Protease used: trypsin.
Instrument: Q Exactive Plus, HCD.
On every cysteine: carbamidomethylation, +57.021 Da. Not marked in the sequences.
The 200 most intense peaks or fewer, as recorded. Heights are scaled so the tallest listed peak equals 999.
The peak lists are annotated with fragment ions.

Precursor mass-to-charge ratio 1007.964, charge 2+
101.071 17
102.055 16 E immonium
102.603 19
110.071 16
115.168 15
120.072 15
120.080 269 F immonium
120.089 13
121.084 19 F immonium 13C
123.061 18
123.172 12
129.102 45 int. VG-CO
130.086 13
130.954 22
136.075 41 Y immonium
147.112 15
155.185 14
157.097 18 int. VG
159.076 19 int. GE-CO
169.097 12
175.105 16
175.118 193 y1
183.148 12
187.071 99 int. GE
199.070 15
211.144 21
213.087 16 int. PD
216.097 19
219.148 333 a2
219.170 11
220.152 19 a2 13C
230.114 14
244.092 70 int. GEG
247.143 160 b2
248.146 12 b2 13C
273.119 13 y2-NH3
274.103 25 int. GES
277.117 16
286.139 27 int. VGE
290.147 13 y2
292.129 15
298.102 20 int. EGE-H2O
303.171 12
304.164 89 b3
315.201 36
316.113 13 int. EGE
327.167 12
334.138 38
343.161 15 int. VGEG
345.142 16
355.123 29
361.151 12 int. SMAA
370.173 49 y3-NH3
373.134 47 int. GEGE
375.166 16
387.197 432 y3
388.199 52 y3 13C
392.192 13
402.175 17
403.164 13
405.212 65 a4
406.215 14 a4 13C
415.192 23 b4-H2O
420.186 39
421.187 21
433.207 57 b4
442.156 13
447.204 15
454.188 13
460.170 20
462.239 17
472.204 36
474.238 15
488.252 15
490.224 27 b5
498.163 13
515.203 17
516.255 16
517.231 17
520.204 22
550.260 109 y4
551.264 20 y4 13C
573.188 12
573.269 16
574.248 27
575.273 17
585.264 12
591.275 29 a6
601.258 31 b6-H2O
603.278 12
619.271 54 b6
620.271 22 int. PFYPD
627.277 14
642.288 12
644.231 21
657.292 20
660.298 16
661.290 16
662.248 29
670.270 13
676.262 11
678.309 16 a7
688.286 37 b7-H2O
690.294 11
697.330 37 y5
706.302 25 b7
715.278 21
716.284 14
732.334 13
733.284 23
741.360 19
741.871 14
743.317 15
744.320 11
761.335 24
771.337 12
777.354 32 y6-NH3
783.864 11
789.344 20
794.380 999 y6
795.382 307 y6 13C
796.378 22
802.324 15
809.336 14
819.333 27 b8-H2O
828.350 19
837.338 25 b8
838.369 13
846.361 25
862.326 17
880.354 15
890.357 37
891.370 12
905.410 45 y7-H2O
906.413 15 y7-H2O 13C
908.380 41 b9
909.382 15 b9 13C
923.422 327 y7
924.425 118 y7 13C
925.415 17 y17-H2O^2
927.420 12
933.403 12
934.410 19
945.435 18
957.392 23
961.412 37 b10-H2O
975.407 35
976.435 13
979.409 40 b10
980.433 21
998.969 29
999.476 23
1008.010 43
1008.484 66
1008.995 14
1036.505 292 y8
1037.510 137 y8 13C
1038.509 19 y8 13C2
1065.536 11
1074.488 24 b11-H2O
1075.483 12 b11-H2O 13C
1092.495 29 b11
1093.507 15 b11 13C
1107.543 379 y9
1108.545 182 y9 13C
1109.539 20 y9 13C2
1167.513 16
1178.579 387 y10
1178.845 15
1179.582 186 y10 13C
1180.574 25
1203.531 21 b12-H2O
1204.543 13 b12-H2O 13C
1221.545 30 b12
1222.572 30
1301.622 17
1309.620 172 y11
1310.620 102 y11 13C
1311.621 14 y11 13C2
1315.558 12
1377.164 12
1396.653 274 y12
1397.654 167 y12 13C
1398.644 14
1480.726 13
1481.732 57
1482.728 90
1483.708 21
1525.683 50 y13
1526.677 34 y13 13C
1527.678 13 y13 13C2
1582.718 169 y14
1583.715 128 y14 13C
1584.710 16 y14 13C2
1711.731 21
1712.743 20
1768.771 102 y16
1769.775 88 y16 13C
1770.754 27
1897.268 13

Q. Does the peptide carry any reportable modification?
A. Modifications to report: none.

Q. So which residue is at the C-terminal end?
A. Arginine [R].

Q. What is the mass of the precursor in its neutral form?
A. Computed: 2013.913 Da. Method: (m/z − 1.00728) × 2.

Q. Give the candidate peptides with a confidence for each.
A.
  FVGEGESMAALEPFYPDR, probability 99%